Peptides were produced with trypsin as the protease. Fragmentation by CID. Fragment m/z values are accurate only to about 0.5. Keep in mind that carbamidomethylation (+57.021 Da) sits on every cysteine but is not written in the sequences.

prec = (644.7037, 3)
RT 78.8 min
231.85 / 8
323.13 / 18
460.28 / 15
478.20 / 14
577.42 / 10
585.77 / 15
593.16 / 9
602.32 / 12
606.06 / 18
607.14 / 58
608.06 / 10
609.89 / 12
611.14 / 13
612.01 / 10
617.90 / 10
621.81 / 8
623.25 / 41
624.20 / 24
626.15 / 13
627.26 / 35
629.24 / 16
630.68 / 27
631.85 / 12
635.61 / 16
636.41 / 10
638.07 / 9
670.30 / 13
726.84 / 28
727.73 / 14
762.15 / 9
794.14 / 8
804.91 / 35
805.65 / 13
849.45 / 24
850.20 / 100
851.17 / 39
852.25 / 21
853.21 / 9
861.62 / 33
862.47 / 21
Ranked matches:
  LPLGVIGSPLEM[+15.9949]ILQHAK (confidence 60%)
Measured neutral mass: 1931.089 Da
Interpreted peaks: y(12) 2+ at 670.30; y(13) 2+ at 726.84; y(15) 2+ at 804.91; y(16) 2+ at 861.62; y(17) 3+ at 607.14